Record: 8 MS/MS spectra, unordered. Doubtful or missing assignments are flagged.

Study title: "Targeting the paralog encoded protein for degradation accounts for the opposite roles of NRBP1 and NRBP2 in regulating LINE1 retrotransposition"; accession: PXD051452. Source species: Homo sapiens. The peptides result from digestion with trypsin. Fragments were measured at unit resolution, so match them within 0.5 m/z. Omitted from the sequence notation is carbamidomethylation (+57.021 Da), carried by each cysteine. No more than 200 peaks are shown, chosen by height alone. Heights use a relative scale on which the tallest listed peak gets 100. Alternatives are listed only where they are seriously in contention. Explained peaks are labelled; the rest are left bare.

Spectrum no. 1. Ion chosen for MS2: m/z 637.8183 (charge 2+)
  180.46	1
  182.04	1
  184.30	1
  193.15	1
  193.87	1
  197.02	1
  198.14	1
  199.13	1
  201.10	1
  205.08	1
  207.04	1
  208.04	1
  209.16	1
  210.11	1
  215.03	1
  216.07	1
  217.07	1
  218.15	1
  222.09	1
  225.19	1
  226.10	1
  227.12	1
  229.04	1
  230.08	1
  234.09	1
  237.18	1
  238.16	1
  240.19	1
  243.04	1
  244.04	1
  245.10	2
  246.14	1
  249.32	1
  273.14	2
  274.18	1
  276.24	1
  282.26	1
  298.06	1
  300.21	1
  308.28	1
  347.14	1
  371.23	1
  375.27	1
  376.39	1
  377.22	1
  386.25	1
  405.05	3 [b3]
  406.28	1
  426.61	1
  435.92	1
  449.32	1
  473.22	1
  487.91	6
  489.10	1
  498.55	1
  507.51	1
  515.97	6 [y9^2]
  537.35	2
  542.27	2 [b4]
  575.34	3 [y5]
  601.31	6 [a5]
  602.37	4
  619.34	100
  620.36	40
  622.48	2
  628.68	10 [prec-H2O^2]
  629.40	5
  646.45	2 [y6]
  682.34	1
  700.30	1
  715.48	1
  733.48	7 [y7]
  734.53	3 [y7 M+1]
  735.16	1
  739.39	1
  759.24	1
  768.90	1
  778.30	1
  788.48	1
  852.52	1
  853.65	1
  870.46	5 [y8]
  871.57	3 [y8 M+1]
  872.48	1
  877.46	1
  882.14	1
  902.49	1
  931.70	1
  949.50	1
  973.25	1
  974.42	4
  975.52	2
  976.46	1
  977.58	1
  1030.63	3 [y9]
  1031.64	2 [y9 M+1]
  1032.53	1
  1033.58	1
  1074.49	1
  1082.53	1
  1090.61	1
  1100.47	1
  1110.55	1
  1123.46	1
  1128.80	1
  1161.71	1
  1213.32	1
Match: (+26)-FACHSASLTVR, high
Theoretical neutral mass: 1273.6237 Da
Error: -1.3 ppm
Protein: Non-POU domain-containing octamer-binding protein (NONO, Q15233)
Residues whose order the peaks leave open: F1-A2, S7-R11

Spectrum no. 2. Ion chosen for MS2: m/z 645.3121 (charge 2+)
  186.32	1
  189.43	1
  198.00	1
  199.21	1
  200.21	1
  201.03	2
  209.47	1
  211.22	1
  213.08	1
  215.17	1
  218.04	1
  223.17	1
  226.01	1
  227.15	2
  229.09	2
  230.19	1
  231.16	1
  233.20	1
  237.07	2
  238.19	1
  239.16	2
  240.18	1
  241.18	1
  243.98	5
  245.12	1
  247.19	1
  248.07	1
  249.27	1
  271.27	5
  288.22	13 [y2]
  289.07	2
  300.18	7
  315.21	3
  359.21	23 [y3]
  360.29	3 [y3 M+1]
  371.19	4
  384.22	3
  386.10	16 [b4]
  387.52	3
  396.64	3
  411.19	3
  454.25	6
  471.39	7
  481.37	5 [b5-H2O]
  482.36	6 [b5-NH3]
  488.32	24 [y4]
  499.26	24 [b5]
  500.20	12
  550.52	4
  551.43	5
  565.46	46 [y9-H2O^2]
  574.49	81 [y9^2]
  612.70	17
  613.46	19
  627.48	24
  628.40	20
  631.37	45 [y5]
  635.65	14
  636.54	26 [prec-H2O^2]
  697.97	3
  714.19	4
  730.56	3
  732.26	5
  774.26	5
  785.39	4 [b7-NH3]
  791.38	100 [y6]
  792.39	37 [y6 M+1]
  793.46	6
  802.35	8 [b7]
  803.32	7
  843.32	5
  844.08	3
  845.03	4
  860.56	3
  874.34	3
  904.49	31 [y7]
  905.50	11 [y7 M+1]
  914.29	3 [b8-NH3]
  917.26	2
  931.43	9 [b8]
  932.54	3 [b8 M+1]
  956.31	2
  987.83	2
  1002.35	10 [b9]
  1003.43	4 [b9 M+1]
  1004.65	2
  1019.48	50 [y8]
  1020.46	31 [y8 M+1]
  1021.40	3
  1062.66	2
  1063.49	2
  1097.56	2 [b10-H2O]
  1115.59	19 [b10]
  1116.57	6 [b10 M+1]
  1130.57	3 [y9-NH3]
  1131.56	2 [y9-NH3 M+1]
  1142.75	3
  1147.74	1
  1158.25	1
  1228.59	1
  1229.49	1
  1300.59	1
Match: AAQDLCE(me)EALR, high
Chemical formula: C52H88N16O20S
Theoretical neutral mass: 1288.6082 Da
Error: +1.2 ppm
Protein: Pre-mRNA-processing factor 6 (PRPF6, O94906)
Residues whose order the peaks leave open: none

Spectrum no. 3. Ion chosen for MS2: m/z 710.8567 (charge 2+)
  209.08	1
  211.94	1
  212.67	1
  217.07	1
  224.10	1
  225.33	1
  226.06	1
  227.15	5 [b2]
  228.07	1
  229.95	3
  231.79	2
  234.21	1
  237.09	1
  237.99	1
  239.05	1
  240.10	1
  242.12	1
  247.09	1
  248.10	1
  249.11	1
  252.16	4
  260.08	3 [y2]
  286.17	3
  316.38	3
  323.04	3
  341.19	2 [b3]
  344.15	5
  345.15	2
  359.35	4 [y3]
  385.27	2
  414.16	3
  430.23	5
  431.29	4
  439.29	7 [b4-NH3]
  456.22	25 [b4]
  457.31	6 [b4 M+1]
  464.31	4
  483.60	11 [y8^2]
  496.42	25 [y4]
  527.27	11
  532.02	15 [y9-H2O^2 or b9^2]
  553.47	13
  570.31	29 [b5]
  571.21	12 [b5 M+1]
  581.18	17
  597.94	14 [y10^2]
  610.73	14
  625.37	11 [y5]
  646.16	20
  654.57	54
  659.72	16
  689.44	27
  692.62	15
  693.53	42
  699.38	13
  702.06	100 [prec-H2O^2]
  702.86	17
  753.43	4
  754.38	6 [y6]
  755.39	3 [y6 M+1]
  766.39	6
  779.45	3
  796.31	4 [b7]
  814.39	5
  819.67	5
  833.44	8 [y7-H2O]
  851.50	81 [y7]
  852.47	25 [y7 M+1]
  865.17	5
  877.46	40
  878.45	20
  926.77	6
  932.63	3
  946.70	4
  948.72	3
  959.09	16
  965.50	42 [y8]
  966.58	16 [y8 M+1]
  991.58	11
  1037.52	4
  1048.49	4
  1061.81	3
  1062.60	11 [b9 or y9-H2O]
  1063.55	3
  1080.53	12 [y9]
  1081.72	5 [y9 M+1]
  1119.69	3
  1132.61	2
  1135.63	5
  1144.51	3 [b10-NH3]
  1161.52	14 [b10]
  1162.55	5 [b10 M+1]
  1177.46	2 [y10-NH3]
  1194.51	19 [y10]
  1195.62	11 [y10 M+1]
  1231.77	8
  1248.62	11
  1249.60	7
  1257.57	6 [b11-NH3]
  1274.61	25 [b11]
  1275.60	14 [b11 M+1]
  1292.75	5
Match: (+26)-ISNDNPEEHVLK, very low

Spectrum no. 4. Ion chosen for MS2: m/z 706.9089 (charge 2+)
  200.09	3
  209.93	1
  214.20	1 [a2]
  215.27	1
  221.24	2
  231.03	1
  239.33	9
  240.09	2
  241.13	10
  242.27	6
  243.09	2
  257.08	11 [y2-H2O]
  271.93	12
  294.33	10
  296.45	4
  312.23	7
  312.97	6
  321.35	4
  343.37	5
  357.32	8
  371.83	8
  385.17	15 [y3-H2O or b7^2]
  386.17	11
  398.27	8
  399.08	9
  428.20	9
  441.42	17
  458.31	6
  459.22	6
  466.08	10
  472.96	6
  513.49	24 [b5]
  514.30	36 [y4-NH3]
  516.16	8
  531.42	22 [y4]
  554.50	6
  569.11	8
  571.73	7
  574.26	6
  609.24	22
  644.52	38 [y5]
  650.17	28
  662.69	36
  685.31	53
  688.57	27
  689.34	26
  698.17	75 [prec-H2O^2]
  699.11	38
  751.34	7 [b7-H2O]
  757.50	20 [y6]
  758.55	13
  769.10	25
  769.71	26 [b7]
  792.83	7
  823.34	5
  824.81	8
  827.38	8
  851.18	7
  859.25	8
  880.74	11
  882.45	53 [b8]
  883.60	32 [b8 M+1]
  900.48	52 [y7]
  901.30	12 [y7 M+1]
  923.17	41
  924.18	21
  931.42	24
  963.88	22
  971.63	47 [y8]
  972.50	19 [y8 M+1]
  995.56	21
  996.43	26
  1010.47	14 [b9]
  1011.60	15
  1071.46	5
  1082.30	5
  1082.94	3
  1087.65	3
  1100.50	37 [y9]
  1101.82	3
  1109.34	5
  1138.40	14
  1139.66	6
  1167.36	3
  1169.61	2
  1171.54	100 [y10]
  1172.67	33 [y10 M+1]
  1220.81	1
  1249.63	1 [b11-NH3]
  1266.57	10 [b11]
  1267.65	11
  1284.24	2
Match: LKAEAE(me)LLQQQK, high
Chemical formula: C62H109N17O20
Theoretical neutral mass: 1411.8035 Da
Error: -0.2 ppm
Protein: Plectin (PLEC, Q15149)
Residues whose order the peaks leave open: L1-K2

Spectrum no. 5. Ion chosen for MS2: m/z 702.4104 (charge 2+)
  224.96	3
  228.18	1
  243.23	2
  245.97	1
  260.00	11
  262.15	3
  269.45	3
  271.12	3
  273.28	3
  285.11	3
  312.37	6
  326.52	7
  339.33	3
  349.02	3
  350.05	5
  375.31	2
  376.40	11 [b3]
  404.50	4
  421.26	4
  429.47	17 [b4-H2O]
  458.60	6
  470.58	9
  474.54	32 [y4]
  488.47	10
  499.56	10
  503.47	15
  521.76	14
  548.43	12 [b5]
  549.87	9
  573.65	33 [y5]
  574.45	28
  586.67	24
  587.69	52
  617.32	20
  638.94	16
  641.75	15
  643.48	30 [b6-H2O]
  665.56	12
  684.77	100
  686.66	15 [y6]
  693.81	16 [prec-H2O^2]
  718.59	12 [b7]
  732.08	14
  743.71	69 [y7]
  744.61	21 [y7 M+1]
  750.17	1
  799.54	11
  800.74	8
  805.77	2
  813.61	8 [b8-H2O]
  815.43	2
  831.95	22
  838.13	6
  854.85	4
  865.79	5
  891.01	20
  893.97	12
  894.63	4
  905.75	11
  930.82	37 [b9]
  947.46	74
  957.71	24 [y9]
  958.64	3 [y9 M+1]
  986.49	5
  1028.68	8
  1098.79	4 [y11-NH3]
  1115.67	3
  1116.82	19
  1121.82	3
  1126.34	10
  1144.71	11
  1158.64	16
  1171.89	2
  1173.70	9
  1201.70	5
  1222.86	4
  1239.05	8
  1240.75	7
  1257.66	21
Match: (ac)-VFSATLGLVDIVK, high
Chemical formula: C66H110N14O19
Theoretical neutral mass: 1402.8072 Da
Error: -0.7 ppm
Protein: Poly [ADP-ribose] polymerase 1 (PARP1, P09874)
Residues whose order the peaks leave open: V1-S3, D10-K13

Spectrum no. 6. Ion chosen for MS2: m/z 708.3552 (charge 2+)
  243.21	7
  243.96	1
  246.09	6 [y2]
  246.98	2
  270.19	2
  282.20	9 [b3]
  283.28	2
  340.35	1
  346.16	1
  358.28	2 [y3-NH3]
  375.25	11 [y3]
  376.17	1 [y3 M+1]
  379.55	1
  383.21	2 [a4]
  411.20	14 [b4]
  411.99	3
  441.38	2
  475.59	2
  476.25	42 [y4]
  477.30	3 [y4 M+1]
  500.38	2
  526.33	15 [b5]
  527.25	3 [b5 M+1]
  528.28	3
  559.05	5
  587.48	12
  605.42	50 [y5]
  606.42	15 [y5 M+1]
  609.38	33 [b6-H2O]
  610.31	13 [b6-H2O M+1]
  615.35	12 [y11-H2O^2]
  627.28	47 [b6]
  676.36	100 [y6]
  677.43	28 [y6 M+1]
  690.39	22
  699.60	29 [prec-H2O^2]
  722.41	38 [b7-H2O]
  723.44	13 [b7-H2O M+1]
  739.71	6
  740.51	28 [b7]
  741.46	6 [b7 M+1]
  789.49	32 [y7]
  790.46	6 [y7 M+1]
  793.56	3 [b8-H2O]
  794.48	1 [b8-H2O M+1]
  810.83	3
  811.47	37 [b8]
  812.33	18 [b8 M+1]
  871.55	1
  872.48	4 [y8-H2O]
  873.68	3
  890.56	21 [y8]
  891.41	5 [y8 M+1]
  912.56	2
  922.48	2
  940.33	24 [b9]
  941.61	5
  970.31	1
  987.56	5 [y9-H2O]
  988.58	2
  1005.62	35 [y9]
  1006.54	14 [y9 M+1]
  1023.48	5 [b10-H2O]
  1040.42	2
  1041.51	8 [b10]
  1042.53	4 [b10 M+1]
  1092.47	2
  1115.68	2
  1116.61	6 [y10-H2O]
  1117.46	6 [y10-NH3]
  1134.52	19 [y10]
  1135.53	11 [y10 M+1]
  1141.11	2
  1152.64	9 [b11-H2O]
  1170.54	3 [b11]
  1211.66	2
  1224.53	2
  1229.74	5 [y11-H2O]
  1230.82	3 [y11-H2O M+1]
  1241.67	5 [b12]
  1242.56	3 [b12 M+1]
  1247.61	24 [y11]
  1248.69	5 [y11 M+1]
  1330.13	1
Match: (+26)-AALEDTLAETEAR, high
Theoretical neutral mass: 1414.6940 Da
Error: +1.3 ppm
Protein: Keratin, type I cytoskeletal 19 (KRT19, P08727)
Residues whose order the peaks leave open: A1-A2

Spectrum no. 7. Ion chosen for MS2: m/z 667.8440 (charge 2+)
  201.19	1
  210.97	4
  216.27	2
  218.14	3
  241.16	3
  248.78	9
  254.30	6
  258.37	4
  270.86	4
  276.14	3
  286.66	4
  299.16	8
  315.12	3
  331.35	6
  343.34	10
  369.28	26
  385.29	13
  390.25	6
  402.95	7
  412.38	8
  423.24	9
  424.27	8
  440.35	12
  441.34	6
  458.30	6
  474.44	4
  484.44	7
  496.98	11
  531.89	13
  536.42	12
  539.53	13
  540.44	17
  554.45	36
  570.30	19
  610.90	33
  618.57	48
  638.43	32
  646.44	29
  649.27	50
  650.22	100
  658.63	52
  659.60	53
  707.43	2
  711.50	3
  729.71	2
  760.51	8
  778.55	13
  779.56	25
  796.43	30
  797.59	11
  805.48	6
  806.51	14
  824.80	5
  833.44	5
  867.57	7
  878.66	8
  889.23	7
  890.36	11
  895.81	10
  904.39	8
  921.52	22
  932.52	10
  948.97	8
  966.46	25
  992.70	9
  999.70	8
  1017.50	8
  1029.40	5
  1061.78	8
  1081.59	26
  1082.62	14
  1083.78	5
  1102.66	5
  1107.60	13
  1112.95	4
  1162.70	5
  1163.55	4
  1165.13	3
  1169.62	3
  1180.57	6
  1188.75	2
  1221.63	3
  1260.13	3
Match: none found

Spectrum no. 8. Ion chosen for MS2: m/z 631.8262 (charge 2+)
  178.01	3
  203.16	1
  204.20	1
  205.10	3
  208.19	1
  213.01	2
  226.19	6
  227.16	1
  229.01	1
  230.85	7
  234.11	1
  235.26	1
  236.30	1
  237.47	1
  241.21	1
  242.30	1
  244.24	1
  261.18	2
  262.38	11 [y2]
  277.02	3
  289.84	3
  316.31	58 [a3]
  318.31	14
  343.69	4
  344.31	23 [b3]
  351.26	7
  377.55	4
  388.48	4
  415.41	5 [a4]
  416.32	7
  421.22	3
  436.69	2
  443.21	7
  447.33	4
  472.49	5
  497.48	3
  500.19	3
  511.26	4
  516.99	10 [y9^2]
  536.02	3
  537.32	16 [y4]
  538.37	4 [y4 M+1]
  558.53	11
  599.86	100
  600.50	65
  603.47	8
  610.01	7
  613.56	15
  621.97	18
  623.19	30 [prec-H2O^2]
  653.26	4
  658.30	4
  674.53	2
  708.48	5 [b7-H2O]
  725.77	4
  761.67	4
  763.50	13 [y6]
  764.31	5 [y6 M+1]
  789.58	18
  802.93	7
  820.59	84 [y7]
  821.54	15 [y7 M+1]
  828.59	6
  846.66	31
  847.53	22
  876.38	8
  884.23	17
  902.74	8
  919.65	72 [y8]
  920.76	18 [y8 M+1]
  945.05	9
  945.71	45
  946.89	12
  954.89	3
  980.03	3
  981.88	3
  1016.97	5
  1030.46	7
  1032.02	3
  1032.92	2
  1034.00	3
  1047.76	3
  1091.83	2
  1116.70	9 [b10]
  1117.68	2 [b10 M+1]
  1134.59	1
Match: (ac)-MGIVGPEFKDK, moderate